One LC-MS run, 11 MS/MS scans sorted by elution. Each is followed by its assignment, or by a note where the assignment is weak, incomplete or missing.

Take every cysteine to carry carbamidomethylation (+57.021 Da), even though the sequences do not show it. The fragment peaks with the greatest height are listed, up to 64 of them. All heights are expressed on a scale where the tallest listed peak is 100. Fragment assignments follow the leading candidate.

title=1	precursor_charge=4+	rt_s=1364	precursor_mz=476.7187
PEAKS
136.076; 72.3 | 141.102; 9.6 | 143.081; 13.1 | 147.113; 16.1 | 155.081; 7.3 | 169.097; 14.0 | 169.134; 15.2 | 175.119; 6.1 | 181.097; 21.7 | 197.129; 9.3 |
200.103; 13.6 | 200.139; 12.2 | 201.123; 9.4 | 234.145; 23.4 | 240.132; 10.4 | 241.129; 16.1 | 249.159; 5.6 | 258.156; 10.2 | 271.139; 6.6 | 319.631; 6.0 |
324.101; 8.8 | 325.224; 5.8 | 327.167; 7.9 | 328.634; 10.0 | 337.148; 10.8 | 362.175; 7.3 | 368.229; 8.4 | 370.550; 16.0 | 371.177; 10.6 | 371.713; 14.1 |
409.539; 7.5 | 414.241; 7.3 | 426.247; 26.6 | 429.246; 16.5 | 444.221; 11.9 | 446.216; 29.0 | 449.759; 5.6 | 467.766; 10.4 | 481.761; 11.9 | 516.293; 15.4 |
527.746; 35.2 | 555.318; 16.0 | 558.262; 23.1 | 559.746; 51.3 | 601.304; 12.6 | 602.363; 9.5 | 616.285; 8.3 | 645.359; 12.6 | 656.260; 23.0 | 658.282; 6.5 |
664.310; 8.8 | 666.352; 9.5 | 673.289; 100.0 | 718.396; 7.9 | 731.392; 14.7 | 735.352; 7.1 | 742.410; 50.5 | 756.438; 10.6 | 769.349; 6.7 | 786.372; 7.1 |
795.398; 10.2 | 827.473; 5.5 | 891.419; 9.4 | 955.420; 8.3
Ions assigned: 136.08 -> Y immonium, 147.11 -> y1, 234.15 -> y2, 241.13 -> b2-NH3, 258.16 -> b2, 324.10 -> int YC, 328.63 -> b6-NH3^2, 337.15 -> b6^2, 444.22 -> b4, 527.75 -> y8-CH4SO^2, 558.26 -> b5, 559.75 -> y8^2, 616.29 -> y9^2, 656.26 -> b6-NH3, 666.35 -> y5, 673.29 -> b6, 731.39 -> y6-CH4SO, 769.35 -> b7-NH3, 786.37 -> b7, 795.40 -> y6, 891.42 -> y7-CH4SO, 955.42 -> y7
Best hit: TREGNDLYCEM(+15.99)K(+28.03)ESK (fairly high, 85%)
Formula: C77H126N22O30S2 | Neutral mass: 1902.846 Da | Order not fixed by the main ion series: T1-R2, E3-G4, M11-E13

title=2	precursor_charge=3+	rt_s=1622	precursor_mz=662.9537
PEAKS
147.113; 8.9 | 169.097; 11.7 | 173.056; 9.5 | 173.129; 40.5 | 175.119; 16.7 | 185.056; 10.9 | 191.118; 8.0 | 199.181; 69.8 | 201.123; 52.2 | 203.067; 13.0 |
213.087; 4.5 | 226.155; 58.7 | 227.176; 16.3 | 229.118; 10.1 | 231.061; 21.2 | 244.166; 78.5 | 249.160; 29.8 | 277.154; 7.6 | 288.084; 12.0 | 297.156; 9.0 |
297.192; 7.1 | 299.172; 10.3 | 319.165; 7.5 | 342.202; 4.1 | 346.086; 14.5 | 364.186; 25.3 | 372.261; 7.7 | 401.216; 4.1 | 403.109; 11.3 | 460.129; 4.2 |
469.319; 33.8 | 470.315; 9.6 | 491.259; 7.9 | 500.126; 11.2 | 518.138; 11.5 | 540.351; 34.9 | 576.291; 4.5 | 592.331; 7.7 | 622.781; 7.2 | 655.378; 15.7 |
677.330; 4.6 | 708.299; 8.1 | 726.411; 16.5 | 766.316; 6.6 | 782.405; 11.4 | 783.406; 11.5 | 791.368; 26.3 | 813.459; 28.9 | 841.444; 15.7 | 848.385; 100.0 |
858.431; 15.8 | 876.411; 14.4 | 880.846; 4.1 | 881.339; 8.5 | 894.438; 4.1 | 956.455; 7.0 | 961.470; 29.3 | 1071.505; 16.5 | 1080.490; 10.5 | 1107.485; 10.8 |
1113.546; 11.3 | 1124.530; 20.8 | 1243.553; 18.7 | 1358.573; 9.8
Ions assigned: 147.11 -> y1, 199.18 -> a2, 226.16 -> y2-H2O, 227.18 -> b2, 244.17 -> y2, 288.08 -> int DDG, 297.19 -> int APK, 342.20 -> b3, 346.09 -> int DDD, 372.26 -> y3, 403.11 -> int DDDG, 469.32 -> y4, 540.35 -> y5, 655.38 -> y6, 708.30 -> y14^2, 726.41 -> y7, 841.44 -> y8, 880.85 -> y17^2, 956.46 -> y9, 1071.51 -> y10, 1243.55 -> y12, 1358.57 -> y13
Best hit: LLDDDGDGDDN(+0.98)DADAPKPK (high, 98%)
Formula: C80H123N21O38 | Neutral mass: 1985.839 Da | Order not fixed by the main ion series: G8-D9

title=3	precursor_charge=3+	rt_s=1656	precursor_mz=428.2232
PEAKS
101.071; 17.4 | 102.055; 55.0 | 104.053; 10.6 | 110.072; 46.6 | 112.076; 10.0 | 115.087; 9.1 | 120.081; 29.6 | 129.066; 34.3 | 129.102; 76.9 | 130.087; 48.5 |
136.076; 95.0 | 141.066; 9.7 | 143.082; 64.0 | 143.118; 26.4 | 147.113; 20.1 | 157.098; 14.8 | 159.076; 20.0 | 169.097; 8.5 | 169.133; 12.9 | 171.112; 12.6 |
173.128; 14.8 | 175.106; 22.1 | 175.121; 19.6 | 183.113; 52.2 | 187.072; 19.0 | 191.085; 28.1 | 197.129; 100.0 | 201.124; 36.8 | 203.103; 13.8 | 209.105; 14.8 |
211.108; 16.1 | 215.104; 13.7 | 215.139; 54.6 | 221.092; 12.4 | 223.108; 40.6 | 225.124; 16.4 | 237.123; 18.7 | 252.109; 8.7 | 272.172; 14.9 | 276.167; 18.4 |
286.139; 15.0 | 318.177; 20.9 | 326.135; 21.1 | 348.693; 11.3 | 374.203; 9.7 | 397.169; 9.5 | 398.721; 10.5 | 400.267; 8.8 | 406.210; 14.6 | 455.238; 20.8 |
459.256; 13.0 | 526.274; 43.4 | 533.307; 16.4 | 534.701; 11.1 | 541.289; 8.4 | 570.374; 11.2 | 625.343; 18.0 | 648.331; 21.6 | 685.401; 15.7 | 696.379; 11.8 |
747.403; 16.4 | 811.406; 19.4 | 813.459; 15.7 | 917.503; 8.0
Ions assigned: 102.06 -> a1, 110.07 -> H immonium, 129.10 -> y1-H2O, 130.09 -> y1-NH3, 147.11 -> y1, 215.14 -> a2, 225.12 -> b2-H2O, 286.14 -> int VDA, 318.18 -> y3, 348.69 -> y7^2, 406.21 -> y8^2, 455.24 -> y4, 526.27 -> y5, 625.34 -> y6, 696.38 -> y7, 811.41 -> y8
Best hit: EIEVDAVAHNGK with an M+1 precursor (high, 99%)
Formula: C54H88N16O20 | Neutral mass: 1281.648 Da (M+1 peak) | Order not fixed by the main ion series: E1-V4, N10-G11

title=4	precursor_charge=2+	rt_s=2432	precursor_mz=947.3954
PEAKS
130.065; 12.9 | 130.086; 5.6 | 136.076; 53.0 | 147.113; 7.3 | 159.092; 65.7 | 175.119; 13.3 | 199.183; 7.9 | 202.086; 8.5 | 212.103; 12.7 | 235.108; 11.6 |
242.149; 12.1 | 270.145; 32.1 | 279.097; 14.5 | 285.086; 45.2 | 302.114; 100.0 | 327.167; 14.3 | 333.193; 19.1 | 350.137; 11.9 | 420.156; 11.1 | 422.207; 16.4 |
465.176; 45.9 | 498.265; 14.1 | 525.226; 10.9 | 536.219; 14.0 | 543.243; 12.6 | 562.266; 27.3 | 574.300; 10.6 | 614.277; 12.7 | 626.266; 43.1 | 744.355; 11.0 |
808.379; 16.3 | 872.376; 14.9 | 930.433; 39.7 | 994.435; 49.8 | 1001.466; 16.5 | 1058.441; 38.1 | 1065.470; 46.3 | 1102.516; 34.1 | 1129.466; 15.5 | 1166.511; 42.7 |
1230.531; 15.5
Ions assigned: 130.09 -> y1-NH3, 136.08 -> Y immonium, 147.11 -> y1, 159.09 -> W immonium, 235.11 -> int YA, 279.10 -> int DY, 302.11 -> b2, 350.14 -> int DYA, 465.18 -> b3, 536.22 -> b4, 626.27 -> y5, 872.38 -> y7, 994.44 -> y9-CH4SO, 1058.44 -> y9, 1065.47 -> y10-CH4SO, 1129.47 -> y10, 1230.53 -> y11
Best hit: WDYAQTAGEM(+15.99)VGM(+31.99)MQK (low, 50%); or WDYAQTAGEM(+15.99)VGMM(+31.99)QK (very low, 35%)
Positional isomers that this scan does not fully resolve.
Neutral mass: 1892.776 Da

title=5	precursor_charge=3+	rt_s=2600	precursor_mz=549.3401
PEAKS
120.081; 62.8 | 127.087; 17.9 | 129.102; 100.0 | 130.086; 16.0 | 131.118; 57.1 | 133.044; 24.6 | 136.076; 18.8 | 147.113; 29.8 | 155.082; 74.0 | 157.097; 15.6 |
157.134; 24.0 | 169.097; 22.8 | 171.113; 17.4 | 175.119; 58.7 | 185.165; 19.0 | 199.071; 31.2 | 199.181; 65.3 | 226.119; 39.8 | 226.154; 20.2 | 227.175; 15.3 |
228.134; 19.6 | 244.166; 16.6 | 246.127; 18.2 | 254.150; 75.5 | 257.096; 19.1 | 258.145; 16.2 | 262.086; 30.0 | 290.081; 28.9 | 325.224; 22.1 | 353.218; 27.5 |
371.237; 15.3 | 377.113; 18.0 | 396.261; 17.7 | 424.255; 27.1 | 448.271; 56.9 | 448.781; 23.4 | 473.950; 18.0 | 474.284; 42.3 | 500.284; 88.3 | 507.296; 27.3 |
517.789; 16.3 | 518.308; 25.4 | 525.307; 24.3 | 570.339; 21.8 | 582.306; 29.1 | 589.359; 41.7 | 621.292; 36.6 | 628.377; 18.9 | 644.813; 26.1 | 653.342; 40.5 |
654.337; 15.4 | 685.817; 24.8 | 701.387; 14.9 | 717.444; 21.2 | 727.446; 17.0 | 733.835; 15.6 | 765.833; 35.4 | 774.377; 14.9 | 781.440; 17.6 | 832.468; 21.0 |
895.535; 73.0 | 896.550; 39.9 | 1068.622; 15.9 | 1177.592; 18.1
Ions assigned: 129.10 -> y1-H2O, 130.09 -> y1-NH3, 147.11 -> y1, 199.18 -> a2, 227.18 -> b2, 254.15 -> int PGV, 258.15 -> y2-NH3, 325.22 -> int VKP, 353.22 -> int PGVV, 396.26 -> int PAVK, 424.26 -> int PGVVA, 448.27 -> y8^2, 473.95 -> y14^3, 500.28 -> y4, 525.31 -> y10-H2O^2, 628.38 -> y5, 727.45 -> y6, 895.54 -> y8
Best hit: LIPGVVATPAVKPQQK (fairly high, 90%)
Formula: C76H132N20O20 | Neutral mass: 1644.998 Da | Cleavage: one end was not made by the enzyme | Order not fixed by the main ion series: P3-T8, P9-A10, P13-Q15

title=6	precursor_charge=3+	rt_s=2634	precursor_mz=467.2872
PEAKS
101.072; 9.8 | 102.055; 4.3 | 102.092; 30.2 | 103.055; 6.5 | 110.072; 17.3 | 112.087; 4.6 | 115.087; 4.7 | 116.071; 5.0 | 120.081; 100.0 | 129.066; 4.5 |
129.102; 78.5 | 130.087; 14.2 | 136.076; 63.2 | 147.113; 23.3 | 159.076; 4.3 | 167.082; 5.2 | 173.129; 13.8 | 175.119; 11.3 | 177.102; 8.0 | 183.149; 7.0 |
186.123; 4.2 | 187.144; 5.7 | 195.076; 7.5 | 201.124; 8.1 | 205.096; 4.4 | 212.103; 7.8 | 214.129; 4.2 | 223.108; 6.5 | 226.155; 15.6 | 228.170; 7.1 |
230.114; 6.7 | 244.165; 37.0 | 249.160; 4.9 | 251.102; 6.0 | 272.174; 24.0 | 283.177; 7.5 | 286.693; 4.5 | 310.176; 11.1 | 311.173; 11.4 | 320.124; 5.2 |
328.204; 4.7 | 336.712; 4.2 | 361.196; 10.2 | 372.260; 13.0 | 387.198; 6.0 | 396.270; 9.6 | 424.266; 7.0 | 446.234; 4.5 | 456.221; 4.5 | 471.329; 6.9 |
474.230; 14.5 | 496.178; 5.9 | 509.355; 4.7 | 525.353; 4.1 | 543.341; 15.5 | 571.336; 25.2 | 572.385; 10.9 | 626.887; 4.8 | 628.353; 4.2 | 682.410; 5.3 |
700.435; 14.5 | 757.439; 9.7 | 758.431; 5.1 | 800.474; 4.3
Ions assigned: 112.09 -> R-NH3 immonium, 120.08 -> F immonium, 129.10 -> y1-H2O, 130.09 -> y1-NH3, 147.11 -> y1, 177.10 -> a2, 205.10 -> b2, 212.10 -> int GAT-H2O, 226.16 -> y2-H2O, 230.11 -> int GAT, 244.17 -> y2, 286.69 -> y5^2, 361.20 -> b3, 372.26 -> y3, 471.33 -> y4, 572.39 -> y5, 626.89 -> y12^2, 682.41 -> b6-H2O, 700.44 -> y7, 757.44 -> b7
Best hit: FGRP(+15.99)LLGATVKPK (very low, 35%)
Neutral mass: 1398.840 Da

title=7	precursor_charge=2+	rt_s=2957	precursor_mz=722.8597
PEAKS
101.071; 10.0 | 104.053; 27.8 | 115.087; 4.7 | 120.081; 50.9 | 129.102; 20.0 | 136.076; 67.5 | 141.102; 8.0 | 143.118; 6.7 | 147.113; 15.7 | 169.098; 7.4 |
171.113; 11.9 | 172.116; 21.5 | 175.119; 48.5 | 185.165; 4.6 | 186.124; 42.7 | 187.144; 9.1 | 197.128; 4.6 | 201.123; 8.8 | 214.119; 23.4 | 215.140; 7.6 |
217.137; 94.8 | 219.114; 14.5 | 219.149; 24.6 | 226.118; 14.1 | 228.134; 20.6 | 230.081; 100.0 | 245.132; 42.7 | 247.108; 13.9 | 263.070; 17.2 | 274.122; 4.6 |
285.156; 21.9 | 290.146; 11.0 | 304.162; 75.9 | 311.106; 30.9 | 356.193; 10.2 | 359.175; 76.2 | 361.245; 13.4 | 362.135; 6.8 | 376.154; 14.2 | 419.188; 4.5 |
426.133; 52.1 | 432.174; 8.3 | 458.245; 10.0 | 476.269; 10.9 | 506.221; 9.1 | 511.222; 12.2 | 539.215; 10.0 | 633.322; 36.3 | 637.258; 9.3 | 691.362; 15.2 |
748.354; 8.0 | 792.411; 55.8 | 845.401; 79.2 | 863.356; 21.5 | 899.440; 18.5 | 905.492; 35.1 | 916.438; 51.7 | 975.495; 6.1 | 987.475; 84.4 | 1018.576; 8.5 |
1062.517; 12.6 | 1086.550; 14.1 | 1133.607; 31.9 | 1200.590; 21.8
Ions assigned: 101.07 -> Q immonium, 104.05 -> M immonium, 129.10 -> y1-H2O, 136.08 -> Y immonium, 147.11 -> y1, 247.11 -> b2-CH4SO, 311.11 -> b2, 361.25 -> y3, 362.14 -> b3-CH4SO, 376.15 -> int M(+15.99)DL, 426.13 -> b3, 432.17 -> int TSQD, 476.27 -> y4, 511.22 -> a4, 539.22 -> b4, 691.36 -> y6, 792.41 -> y7, 905.49 -> y8, 1018.58 -> y9, 1133.61 -> y10
Best hit: YM(+15.99)DLITSQDTLK with an M+1 precursor (high, 99%)
Formula: C62H102N14O23S | Neutral mass: 1443.705 Da (M+1 peak) | Order not fixed by the main ion series: Y1-M2, S7-Q8, T10-L11

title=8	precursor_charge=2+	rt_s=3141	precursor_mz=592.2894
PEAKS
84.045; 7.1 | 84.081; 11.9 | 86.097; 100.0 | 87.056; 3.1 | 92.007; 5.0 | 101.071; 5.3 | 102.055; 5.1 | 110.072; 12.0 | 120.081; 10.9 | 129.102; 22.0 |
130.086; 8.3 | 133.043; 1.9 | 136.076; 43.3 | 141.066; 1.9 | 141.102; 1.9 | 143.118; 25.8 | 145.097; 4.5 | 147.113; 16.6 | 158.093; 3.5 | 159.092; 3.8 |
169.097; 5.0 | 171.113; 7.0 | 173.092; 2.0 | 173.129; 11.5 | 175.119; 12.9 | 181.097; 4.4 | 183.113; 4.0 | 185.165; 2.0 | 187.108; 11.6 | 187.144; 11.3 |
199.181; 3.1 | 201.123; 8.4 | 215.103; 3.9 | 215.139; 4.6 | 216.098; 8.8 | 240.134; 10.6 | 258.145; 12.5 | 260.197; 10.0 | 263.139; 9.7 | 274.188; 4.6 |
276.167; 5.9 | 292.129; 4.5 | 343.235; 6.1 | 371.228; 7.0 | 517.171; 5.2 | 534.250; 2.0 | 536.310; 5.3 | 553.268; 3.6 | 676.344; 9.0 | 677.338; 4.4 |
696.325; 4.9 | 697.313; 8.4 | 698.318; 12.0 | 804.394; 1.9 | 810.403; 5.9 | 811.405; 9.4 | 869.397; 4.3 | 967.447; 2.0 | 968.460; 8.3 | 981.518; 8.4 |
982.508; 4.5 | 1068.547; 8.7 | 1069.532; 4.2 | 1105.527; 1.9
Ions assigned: 84.05 -> E-H2O immonium, 101.07 -> Q immonium, 102.06 -> E immonium, 136.08 -> Y immonium, 158.09 -> y1-NH3, 159.09 -> W immonium, 175.12 -> y1, 187.11 -> a2, 215.10 -> b2, 274.19 -> y2, 676.34 -> y5, 804.39 -> y6
Best hit: DVYQWSEVR with an M+2 precursor (medium, 70%)
Neutral mass: 1182.564 Da (M+2 peak)

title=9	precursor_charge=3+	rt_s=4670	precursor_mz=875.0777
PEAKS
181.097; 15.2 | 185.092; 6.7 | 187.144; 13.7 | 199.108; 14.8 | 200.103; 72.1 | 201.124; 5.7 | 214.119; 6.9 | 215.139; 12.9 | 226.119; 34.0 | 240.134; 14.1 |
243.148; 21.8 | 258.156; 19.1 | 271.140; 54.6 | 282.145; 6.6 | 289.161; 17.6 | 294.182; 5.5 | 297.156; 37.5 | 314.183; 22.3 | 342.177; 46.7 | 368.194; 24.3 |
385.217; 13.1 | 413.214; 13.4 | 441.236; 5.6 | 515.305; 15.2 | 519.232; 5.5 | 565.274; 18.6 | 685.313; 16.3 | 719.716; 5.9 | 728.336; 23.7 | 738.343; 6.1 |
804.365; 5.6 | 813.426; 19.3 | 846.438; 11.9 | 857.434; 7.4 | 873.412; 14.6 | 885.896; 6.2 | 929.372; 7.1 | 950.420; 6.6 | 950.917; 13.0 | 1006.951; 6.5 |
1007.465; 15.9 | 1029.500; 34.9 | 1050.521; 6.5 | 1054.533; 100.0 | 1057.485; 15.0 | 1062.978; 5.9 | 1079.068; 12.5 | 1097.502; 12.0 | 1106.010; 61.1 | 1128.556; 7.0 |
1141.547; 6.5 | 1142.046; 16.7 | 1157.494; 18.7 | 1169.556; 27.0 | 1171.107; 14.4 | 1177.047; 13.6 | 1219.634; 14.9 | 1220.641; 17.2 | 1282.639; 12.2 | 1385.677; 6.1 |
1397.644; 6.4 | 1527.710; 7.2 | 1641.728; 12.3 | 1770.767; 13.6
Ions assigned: -
Best hit: none found
Neutral mass: 2622.211 Da

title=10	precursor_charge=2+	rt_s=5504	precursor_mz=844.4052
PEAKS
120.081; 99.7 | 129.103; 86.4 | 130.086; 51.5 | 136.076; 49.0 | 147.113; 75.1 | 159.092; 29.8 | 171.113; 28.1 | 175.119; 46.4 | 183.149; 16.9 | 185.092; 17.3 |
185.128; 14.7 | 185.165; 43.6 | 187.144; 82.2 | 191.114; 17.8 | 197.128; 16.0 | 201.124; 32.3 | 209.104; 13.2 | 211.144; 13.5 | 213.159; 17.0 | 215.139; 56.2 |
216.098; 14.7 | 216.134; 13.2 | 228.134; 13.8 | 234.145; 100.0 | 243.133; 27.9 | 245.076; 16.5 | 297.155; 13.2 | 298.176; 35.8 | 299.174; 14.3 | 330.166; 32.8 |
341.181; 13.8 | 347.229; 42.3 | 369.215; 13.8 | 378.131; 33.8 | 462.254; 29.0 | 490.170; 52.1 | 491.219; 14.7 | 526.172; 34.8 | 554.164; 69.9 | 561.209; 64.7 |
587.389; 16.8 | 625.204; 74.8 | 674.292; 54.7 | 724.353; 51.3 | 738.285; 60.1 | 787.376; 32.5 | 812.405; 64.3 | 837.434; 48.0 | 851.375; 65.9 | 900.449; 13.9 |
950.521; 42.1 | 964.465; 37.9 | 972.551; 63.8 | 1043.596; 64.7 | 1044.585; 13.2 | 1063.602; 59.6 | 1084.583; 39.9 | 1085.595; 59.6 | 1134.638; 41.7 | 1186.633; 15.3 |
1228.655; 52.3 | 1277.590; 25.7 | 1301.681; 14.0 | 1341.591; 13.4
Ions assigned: 120.08 -> F immonium, 129.10 -> y1-H2O, 130.09 -> y1-NH3, 147.11 -> y1, 216.13 -> y2-H2O, 234.15 -> y2, 347.23 -> y3, 378.13 -> int FDD, 462.25 -> y4, 490.17 -> b5-CH4SO, 526.17 -> a5, 554.16 -> b5, 561.21 -> b6-CH4SO, 625.20 -> b6, 674.29 -> b7-CH4SO, 724.35 -> y6, 738.29 -> b7, 787.38 -> b8-CH4SO, 812.41 -> prec-CH4SO^2, 837.43 -> y7, 851.38 -> b8, 950.52 -> y8, 964.47 -> b9, 1063.60 -> y9, 1134.64 -> y10, 1341.59 -> b12
Best hit: DN(-17.03)GM(+15.99)HALIIFDDLSK (medium, 70%)
Neutral mass: 1686.796 Da

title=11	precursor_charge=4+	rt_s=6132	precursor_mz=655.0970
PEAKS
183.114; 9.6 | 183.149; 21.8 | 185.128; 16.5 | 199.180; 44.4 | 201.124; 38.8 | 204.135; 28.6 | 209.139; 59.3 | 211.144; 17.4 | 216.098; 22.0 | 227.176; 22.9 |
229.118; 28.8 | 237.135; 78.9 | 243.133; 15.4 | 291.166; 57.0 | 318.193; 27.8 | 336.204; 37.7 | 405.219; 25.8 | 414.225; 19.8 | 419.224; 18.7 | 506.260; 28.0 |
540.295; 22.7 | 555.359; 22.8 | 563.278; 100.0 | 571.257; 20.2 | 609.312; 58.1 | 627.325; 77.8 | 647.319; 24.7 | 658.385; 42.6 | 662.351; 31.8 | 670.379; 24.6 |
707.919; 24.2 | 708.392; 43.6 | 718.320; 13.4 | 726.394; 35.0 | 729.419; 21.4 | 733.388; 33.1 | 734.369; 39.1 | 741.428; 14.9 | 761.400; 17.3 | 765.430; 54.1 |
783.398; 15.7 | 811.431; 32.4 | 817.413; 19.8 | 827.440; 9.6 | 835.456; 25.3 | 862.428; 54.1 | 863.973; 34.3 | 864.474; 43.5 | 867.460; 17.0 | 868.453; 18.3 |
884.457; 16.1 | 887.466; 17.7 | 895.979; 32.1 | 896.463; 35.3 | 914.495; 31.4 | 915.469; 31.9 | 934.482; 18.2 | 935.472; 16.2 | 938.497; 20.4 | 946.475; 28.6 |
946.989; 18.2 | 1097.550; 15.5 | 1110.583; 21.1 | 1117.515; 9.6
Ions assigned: 183.11 -> int VT-H2O, 185.13 -> int AI, 201.12 -> int VT, 204.14 -> y2, 209.14 -> a2, 216.10 -> int SQ, 237.14 -> b2, 243.13 -> int IE, 291.17 -> y3, 318.19 -> b3-H2O, 336.20 -> b3, 405.22 -> b8-H2O^2, 414.23 -> b8^2, 419.22 -> y4, 506.26 -> y5, 540.30 -> b5, 563.28 -> y6, 609.31 -> b6-H2O, 627.33 -> b6, 658.39 -> y13^2, 662.35 -> y7, 707.92 -> y14^2, 708.39 -> b7-H2O, 726.39 -> b7, 733.39 -> y8, 761.40 -> y23^3, 765.43 -> y15^2, 827.44 -> b8, 835.46 -> y17-CH4SO^2, 862.43 -> y9, 863.97 -> y18-CH4SO^2, 864.47 -> y18-CH4SO^2 13C, 867.46 -> y17^2, 884.46 -> b9, 887.47 -> y18-NH3^2, 895.98 -> y18^2, 934.48 -> b18-NH3^2
Best hit: HVVFGSVTGGM(+15.99)DVVK(+42.05)AIEAVGSQSGK (fairly high, 85%)
Formula: C114H189N31O37S | Neutral mass: 2616.359 Da | Order not fixed by the main ion series: H1-V2, F4-G5, G10-M11, V14-I17, G25-K26

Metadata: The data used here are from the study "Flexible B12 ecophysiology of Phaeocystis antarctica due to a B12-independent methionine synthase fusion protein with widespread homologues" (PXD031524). The sample under study is from Phaeocystis antarctica. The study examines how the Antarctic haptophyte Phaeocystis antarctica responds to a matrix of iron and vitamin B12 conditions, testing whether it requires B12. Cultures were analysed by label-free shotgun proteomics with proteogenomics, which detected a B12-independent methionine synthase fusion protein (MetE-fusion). Proteolysis: trypsin. Mass spectrometer used: Q Exactive.